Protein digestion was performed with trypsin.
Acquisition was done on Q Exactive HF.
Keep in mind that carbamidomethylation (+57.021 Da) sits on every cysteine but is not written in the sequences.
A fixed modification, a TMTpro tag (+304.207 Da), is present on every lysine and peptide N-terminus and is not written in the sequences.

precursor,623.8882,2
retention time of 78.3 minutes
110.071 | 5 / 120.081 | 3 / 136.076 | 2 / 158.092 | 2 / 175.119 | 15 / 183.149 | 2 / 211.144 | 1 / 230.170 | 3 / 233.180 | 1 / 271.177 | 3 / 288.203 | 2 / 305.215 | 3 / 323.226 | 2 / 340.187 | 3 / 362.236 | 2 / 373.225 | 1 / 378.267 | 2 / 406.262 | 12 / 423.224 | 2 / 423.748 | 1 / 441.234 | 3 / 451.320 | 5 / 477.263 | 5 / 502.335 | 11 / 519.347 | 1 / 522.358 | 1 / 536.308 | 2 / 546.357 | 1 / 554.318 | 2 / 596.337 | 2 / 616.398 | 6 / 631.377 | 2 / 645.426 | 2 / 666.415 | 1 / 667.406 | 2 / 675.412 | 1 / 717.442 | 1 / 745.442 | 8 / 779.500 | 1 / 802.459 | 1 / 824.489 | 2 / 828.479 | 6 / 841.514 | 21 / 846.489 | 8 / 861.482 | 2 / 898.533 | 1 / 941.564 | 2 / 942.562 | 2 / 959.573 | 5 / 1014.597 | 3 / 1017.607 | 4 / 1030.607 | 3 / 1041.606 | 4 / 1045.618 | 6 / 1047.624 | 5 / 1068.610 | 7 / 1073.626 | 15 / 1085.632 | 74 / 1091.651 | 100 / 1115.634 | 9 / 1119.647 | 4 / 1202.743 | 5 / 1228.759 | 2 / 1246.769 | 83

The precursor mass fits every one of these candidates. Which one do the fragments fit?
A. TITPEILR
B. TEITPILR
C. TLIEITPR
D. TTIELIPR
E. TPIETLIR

E - TPIETLIR.

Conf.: 99%
Peak labels: y1-NH3+ = 158.092, y1+ = 175.119, y2-NH3+ = 271.177, y2+ = 288.203, tag ion = 305.215, internal-PIE = 340.187, a1+ = 378.267, b1+ = 406.262, internal-PIET = 441.234, y4+ = 502.335, internal-PIETL = 554.318, b3+ = 616.398, y5+ = 631.377, internal-PIETLI = 667.406, a4+ = 717.442, b4+ = 745.442, y7-NH3+ = 824.489, b5-H2O+ = 828.479, y7+ = 841.514, b5+ = 846.489, b6-H2O+ = 941.564, b6+ = 959.573, prec+ = 1246.769